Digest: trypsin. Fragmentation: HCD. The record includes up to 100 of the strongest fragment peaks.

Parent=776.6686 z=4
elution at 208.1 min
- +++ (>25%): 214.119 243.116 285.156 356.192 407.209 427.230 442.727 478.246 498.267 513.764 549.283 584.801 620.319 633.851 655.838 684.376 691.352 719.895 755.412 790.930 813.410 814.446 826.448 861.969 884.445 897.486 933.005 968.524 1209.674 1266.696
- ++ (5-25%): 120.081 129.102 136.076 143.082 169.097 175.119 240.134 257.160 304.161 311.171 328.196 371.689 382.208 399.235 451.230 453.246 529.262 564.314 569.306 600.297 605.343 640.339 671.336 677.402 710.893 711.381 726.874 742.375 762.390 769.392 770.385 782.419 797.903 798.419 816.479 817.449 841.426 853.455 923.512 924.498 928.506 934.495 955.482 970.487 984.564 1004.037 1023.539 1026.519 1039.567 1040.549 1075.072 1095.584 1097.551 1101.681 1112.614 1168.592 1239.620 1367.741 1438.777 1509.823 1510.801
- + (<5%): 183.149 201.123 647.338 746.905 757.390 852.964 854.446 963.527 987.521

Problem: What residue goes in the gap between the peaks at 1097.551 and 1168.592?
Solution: Subtraction gives 71.041, which matches the residue mass of alanine (A) (71.037).

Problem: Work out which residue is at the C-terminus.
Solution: That is arginine (R).

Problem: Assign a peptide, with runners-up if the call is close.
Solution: KEEAAAAAAAAAAAAAAAAAAATGPQGLHLLFER
Conf.: 0.99

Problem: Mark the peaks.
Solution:
175.119 → y1
304.161 → y2
451.230 → y3
564.314 → y4
677.402 → y5
984.564 → y8
1112.614 → y9
1209.674 → y10
605.343 → y10^2
1266.696 → y11
633.851 → y11^2
1367.741 → y12
684.376 → y12^2
1438.777 → y13
719.895 → y13^2
1509.823 → y14
755.412 → y14^2
790.930 → y15^2
826.448 → y16^2
861.969 → y17^2
897.486 → y18^2
933.005 → y19^2
968.524 → y20^2
1004.037 → y21^2
1039.567 → y22^2
1075.072 → y23^2
529.262 → b5
600.297 → b6
671.336 → b7
742.375 → b8
371.689 → b8^2
813.410 → b9
407.209 → b9^2
884.445 → b10
442.727 → b10^2
955.482 → b11
478.246 → b11^2
1026.519 → b12
513.764 → b12^2
1097.551 → b13
549.283 → b13^2
1168.592 → b14
584.801 → b14^2
1239.620 → b15
620.319 → b15^2
655.838 → b16^2
691.352 → b17^2
726.874 → b18^2
762.390 → b19^2
1095.584 → y9-17
710.893 → y13-18^2
711.381 → y13-17^2
746.905 → y14-17^2
782.419 → y15-17^2
817.449 → y16-18^2
852.964 → y17-18^2
853.455 → y17-17^2
924.498 → y19-17^2
240.134 → b2-18
143.082 → internal AA
214.119 → internal AAA
285.156 → internal AAAA
120.081 → imm. F

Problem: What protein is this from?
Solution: Probable fibrosin-1 (FBRS, Q9HAH7), residues 308 to 341.